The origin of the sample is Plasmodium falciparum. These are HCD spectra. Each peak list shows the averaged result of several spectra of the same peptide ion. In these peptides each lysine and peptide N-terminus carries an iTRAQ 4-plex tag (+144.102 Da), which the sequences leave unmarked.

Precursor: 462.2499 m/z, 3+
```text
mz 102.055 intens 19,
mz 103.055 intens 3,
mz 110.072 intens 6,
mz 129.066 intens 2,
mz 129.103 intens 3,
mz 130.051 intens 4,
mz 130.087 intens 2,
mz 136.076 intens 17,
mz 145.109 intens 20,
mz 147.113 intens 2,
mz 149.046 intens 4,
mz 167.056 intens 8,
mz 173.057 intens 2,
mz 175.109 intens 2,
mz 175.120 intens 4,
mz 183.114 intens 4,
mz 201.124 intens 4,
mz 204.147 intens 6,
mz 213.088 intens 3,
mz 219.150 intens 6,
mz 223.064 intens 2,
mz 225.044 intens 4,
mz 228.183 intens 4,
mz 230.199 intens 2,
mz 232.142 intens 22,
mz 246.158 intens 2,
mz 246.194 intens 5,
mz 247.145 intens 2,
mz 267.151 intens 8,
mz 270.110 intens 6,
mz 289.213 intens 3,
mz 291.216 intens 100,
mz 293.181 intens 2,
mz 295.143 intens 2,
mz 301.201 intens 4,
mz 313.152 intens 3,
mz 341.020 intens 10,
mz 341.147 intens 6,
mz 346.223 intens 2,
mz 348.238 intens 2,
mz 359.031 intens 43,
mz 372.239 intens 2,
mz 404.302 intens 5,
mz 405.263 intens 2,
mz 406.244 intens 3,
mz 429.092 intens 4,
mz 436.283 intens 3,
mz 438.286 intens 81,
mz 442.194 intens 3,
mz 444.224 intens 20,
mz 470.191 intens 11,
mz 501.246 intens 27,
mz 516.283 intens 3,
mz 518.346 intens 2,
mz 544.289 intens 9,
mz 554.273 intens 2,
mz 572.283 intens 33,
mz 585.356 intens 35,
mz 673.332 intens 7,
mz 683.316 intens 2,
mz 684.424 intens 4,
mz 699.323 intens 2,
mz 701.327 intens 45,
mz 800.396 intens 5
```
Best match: SPDGAEVFFK - 99%
Mods: only the fixed ones | Elemental formula: C59[13C]6H97N13[15N]2O18 | Explained intensity: 74% | Bond coverage: 8 of 9 | Order not shown by the fragments: P2-D3
Identified fragments:
- imm. E, 102.055
- int(GA), 129.066
- whole tag, 145.109
- int(DG), 173.057
- a1, 204.147
- int(PD), 213.088
- int(VF-CO), 219.150
- b1, 232.142
- int(VF), 247.145
- int(FF-CO), 267.151
- int(PDG), 270.110
- y1, 291.216
- y3^2, 293.181
- int(FF), 295.143
- a2, 301.201
- int(PDGA), 341.147
- y2, 438.286
- b3, 444.224
- int(PDGAE), 470.191
- b4, 501.246
- a5, 544.289
- b5-H2O, 554.273
- b5, 572.283
- y3, 585.356
- a6, 673.332
- b6-H2O, 683.316
- y4, 684.424
- b6, 701.327
- b7, 800.396